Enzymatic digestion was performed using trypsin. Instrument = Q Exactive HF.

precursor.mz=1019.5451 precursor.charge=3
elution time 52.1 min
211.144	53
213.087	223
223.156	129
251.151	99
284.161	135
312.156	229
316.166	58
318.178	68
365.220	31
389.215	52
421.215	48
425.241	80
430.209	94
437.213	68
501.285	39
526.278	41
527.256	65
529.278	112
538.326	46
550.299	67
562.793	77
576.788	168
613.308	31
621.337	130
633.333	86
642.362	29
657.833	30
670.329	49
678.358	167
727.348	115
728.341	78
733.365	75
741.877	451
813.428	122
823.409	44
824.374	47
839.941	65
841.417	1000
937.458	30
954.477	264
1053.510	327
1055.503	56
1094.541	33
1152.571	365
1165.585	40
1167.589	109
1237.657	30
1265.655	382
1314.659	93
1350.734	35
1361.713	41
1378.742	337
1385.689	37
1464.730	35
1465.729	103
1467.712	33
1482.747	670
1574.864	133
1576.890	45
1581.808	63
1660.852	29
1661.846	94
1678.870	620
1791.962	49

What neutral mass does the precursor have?
3055.613 Da, calculated as (m/z − 1.00728) × 3.

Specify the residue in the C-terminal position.
K (lysine).

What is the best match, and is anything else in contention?
1) HIADLAGYPDVLLPVPAFNVINGGSHAGNK: almost certain

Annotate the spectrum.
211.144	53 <internal LP>
213.087	223 <internal PD>
223.156	129 <a2>
251.151	99 <b2>
284.161	135 <?>
312.156	229 <internal PDV>
316.166	58 <internal PAF>
318.178	68 <y3>
365.220	31 <internal PVPA>
389.215	52 <y4>
421.215	48 <b8++>
425.241	80 <internal PDVL>
430.209	94 <internal PAFN>
437.213	68 <b4>
501.285	39 <?>
526.278	41 <y5>
527.256	65 <b10++>
529.278	112 <internal PAFNV>
538.326	46 <internal PDVLL>
550.299	67 <b5>
562.793	77 <?>
576.788	168 <b11++>
613.308	31 <y6>
621.337	130 <b6>
633.333	86 <b12++>
642.362	29 <internal PAFNVI>
657.833	30 <y13++>
670.329	49 <y7>
678.358	167 <b7>
727.348	115 <y8>
728.341	78 <?>
733.365	75 <y15-NH3++>
741.877	451 <y15++>
813.428	122 <a8>
823.409	44 <b8-H2O>
824.374	47 <y9-NH3>
839.941	65 <y17++>
841.417	1000 <b8>
937.458	30 <y10-NH3>
954.477	264 <y10>
1053.510	327 <b10>
1055.503	56 <?>
1094.541	33 <?>
1152.571	365 <b11>
1165.585	40 <?>
1167.589	109 <y12>
1237.657	30 <a12>
1265.655	382 <b12>
1314.659	93 <y13>
1350.734	35 <?>
1361.713	41 <b27-NH3++>
1378.742	337 <b13>
1385.689	37 <y14>
1464.730	35 <y15-H2O>
1465.729	103 <y15-NH3>
1467.712	33 <?>
1482.747	670 <y15>
1574.864	133 <b15>
1576.890	45 <?>
1581.808	63 <y16>
1660.852	29 <y17-H2O>
1661.846	94 <y17-NH3>
1678.870	620 <y17>
1791.962	49 <y18>

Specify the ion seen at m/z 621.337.
Ion: b6. m/z: 621.337. Corresponds to the first 6 residues (HIADLA), charge 1+.

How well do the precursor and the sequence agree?
Since the calculated m/z is 1019.5366, the error works out to +8.3 ppm.

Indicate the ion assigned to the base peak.
The ion at m/z 841.417 is b8, corresponding to the first 8 residues (HIADLAGY), charge 1+.